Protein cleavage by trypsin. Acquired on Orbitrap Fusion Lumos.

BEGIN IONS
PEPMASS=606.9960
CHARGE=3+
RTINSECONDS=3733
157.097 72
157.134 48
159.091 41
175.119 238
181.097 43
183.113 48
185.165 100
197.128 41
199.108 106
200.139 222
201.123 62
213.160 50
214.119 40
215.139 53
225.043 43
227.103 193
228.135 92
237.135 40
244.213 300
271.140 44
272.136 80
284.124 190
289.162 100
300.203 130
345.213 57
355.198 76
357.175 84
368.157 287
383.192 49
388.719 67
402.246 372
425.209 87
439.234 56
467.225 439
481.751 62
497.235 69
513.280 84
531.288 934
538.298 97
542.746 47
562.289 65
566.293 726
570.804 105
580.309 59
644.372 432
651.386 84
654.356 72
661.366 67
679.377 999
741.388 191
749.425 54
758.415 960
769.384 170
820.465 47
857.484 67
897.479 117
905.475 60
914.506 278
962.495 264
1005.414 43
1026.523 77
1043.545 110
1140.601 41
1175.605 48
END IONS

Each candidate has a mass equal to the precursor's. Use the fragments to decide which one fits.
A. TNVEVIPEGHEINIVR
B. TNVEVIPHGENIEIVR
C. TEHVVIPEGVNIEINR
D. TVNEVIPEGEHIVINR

Answer: C
Matched fragment ions of the b and y series: 1 for A, 1 for B, 20 for C and 4 for D.

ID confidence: near certain, 99%
Annotated peaks:
157.097 → internal GV
175.119 → y1
185.165 → internal VI-28
199.108 → internal PE-28
200.139 → internal NI-28
213.160 → internal VI
214.119 → internal VN
227.103 → internal PE
228.135 → internal NI
237.135 → internal HV
271.140 → internal GVN
272.136 → y2-17
284.124 → internal PEG
289.162 → y2
357.175 → internal NIE
368.157 → b3
383.192 → internal PEGV
388.719 → b7^2+
402.246 → y3
467.225 → b4
481.751 → b9^2+
497.235 → internal PEGVN
513.280 → y4-18
531.288 → y4
538.298 → a5
562.289 → y10-17^2+
566.293 → b5
570.804 → y10^2+
644.372 → y5
651.386 → a6
661.366 → b6-18
679.377 → b6
741.388 → y6-17
758.415 → y6
857.484 → y7
897.479 → y8-17
905.475 → b8
914.506 → y8
962.495 → b9
1026.523 → y9-17
1043.545 → y9
1140.601 → y10
1175.605 → b11